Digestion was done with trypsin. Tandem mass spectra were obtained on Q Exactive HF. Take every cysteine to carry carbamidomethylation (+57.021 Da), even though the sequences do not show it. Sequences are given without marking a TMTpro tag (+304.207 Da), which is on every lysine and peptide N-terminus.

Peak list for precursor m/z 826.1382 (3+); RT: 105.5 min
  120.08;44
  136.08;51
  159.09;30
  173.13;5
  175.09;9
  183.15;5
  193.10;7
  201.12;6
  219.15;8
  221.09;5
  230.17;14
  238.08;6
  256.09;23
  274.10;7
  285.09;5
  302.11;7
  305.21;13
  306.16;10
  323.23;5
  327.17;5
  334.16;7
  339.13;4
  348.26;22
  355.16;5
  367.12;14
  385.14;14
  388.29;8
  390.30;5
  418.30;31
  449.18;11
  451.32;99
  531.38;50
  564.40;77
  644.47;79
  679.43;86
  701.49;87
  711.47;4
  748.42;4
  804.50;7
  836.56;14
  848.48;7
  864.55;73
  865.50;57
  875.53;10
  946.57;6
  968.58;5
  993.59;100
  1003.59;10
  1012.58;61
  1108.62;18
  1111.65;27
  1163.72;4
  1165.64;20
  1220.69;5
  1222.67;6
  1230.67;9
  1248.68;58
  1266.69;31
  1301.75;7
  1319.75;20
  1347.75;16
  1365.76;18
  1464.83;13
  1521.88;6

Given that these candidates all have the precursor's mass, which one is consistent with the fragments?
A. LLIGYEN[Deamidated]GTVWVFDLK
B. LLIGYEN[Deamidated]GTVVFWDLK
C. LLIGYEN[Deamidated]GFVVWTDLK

B; LLIGYEN[Deamidated]GTVVFWDLK.

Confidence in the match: confident
Assignments: [(120.08, "Imm-F"), (136.08, "Imm-Y"), (159.09, "Imm-W"), (173.13, "internal TV-CO"), (193.10, "internal GY-CO"), (201.12, "internal TV"), (221.09, "internal GY"), (256.09, "internal N[Deamidated]GT-H2O"), (274.10, "internal N[Deamidated]GT"), (302.11, "internal WD"), (305.21, "whole tag"), (306.16, "internal FW-CO"), (334.16, "internal FW"), (390.30, "a1"), (418.30, "b1"), (449.18, "internal FWD"), (451.32, "y1"), (531.38, "b2"), (564.40, "y2"), (644.47, "b3"), (679.43, "y3"), (701.49, "b4"), (836.56, "a5"), (848.48, "y4-NH3"), (864.55, "b5"), (865.50, "y4"), (993.59, "b6"), (1012.58, "y5"), (1108.62, "b7"), (1111.65, "y6"), (1165.64, "b8"), (1248.68, "b9-H2O"), (1266.69, "b9"), (1347.75, "b10-H2O"), (1365.76, "b10"), (1464.83, "b11")]